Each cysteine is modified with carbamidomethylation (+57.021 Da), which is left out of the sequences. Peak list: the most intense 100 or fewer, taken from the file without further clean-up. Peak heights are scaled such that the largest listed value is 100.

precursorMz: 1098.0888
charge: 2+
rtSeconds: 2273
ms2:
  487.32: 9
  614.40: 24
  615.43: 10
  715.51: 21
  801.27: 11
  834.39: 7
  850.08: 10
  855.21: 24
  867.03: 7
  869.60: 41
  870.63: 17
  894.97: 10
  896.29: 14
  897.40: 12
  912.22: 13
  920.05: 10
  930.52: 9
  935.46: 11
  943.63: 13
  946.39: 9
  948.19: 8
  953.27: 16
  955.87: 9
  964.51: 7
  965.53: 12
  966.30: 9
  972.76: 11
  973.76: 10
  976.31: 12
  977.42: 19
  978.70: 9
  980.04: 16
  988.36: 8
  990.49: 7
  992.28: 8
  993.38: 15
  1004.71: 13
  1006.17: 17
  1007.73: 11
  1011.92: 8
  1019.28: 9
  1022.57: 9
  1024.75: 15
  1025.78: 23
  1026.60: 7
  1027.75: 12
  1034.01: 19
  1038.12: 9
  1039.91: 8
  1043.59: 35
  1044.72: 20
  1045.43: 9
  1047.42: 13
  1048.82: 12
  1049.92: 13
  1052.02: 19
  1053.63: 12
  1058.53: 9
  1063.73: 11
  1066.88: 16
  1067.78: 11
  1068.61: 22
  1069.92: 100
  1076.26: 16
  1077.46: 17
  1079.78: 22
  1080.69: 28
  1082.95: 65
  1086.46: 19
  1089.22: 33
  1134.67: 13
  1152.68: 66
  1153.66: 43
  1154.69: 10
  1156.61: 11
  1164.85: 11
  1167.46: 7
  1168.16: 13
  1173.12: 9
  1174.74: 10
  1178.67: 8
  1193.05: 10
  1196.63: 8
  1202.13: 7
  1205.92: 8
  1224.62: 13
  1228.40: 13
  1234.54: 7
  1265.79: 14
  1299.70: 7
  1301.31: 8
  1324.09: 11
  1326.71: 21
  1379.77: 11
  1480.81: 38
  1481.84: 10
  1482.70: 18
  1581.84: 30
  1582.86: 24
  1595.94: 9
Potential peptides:
1. PFLELDTNLPADRVPAGLEK | almost certain
Mods: none | Chemical formula: C99H159N25O31 | Calculated mass: 2194.1634 Da | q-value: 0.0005 | Protein: D-dopachrome decarboxylase (DDT, A0A9L0T8N9) | Protein's organism: Equus caballus | Measured neutral mass: 2194.163 Da
Ions assigned: 614.40 -> y6, 869.60 -> y8, 1152.68 -> y11, 1265.79 -> y12, 1379.77 -> y13, 1480.81 -> y14, 1595.94 -> y15, 855.21 -> y16++, 976.31 -> y18++, 487.32 -> b4, 715.51 -> b6, 930.52 -> b8, 1043.59 -> b9, 1326.71 -> b12, 1482.70 -> b13, 1581.84 -> b14, 1134.67 -> y11-H2O, 1089.22 -> precursor-H2O++, 615.43 -> y6 isotope, 870.63 -> y8 isotope, 1044.72 -> b9 isotope, 1153.66 -> y11 isotope, 1481.84 -> y14 isotope, 1582.86 -> b14 isotope

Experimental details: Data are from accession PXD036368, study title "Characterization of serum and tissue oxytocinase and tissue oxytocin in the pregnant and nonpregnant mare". Sampled organism(s): Equus caballus. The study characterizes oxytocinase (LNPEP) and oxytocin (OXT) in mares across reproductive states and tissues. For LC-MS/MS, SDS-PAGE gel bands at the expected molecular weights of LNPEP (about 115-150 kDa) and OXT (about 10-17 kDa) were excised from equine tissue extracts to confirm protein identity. Protease used: trypsin. Instrument | Orbitrap Fusion. MS2 resolution: low (0.5 m/z tolerance).